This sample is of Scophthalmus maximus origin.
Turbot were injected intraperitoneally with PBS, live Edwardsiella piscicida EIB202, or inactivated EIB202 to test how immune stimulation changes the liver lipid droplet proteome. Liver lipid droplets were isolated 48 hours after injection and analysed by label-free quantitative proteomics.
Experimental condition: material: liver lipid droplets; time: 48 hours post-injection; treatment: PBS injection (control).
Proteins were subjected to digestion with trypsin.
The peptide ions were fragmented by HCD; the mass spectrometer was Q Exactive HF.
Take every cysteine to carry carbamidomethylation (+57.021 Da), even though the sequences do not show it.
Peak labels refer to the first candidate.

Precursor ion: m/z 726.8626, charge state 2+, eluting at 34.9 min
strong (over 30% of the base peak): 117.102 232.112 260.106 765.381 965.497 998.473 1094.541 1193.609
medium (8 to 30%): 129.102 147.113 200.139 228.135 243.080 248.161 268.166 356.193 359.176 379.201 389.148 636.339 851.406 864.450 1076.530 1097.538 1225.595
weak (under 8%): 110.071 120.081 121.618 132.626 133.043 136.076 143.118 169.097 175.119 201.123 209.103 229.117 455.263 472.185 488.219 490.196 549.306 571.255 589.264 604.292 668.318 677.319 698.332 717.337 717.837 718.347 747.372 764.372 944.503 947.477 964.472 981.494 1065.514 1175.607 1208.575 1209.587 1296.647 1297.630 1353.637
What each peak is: {"147.113": "y1+ +K", "248.161": "y2+ +T", "379.201": "y3+ +M", "549.306": "y5+ +GL", "636.339": "y6+ +S", "765.381": "y7+ +E", "864.450": "y8+ +V", "965.497": "y9+ +T", "1094.541": "y10+ +E", "1193.609": "y11+ +V", "1353.637": "y12+ +C", "677.319": "y12++", "260.106": "b2+ +VC", "359.176": "b3+ +V", "488.219": "b4+ +E", "589.264": "b5+ +T", "129.102": "y1-H2O+", "747.372": "y7-H2O+", "1076.530": "y10-H2O+", "1175.607": "y11-H2O+", "668.318": "y12-H2O++", "571.255": "b5-H2O+", "232.112": "a2+", "718.347": "precursor-NH3++", "201.123": "internal TV", "229.117": "internal VE", "389.148": "internal CVE", "490.196": "internal CVET", "133.043": "imm. C(cam)"}
Leading candidate: VCVETVESGLMTK, strong
Modified residues: only the fixed ones
Calculated mass: 1451.7000 Da
Bonds covered: 11 of 12